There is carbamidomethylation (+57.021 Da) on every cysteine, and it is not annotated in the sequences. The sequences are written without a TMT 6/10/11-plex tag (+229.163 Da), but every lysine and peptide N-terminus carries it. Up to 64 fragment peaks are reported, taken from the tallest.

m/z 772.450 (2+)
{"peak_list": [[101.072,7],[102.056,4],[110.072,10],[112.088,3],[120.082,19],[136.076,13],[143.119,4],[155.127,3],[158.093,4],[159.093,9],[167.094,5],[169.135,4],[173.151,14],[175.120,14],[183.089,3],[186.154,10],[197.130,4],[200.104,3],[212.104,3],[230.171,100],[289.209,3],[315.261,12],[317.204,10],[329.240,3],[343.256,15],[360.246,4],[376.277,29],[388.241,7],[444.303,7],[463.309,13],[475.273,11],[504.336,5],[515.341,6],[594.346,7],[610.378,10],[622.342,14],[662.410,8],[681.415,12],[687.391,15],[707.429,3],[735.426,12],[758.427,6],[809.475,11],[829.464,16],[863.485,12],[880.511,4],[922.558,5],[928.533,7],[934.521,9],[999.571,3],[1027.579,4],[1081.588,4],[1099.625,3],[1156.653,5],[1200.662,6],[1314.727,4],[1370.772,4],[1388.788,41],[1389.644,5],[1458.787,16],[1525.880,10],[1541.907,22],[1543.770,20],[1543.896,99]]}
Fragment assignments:
ion	m/z
y1 +K	376.277
y2 +S	463.309
y3 +F	610.378
y4 +A	681.415
y5 +Q	809.475
y6 +L	922.558
y8 +SF	1156.653
b1 +S	317.204
b2 +A	388.241
b3 +S	475.273
b4 +F	622.342
b5 +L	735.426
b6 +Q	863.485
b7 +A	934.521
b8 +F	1081.588
a1	289.209
a2	360.246
a4	594.346
a5	707.429
precursor	1543.896
imm(Q)	101.072
imm(F)	120.082
whole tag	230.171
Putative IDs:
* SASFLQAFSK - 99%
Modifications: only the fixed ones
Explained intensity: 54%
Backbone bonds with an ion: 9 of 9
Protein: 2-(1,2-epoxy-1,2-dihydrophenyl)acetyl-CoA isomerase (H16_A3593, Q0K5S0)
Measured neutral mass: 1542.885 Da

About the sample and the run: The sample under study is from Cupriavidus necator H16. Recorded for this sample: strain: H16; material: cells. The protease here was trypsin. Instrument | Q Exactive. Charge deconvolution was applied to those fragments whose charge was readable.